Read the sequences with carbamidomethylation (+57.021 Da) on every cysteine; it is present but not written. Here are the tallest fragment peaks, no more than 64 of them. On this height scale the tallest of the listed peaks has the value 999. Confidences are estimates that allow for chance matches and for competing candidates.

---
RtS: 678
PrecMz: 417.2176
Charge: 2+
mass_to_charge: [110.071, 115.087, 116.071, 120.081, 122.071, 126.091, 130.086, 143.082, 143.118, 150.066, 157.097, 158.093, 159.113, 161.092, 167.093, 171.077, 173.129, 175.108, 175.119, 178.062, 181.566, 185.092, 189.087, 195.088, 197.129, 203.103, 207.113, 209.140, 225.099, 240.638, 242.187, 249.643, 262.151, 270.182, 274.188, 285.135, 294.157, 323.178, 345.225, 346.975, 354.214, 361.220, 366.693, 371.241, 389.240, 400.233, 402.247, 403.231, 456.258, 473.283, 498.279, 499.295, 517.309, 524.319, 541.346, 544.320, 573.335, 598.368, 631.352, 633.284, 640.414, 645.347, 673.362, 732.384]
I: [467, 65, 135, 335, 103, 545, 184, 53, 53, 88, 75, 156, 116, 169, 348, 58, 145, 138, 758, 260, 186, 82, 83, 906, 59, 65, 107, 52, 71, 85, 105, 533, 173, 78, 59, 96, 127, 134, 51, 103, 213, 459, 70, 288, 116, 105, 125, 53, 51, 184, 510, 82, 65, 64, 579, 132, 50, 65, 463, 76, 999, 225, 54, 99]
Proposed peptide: TSFHSVR
Conf.: 99%
Elemental formula: C36H56N12O11
Calculated mass: 832.4192 Da
Explained intensity: 34%
Bonds covered: 6 of 6
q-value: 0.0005
Protein: Serine/threonine-protein kinase RIO2 (RIO2, P40160)
Position in protein: 130-136
Taxon: Saccharomyces cerevisiae
Observed mass: 832.421 Da
Order not fixed by the main ion series: none
Explained peaks: 175.119 y1 | 274.188 y2 | 361.220 y3 | 498.279 y4 | 249.643 y4++ | 645.347 y5 | 323.178 y5++ | 732.384 y6 | 366.693 y6++ | 189.087 b2 | 158.093 y1-NH3 | 240.638 y4-H2O++ | 171.077 b2-H2O | 161.092 a2 | 110.071 Imm-H | 120.081 Imm-F

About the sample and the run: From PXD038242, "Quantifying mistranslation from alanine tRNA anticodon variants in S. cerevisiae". This one is from Saccharomyces cerevisiae. Sample details: material: cells; medium: medium lacking leucine and uracil. Proteolysis was carried out with trypsin. Instrument: Orbitrap Eclipse; fragmentation: HCD.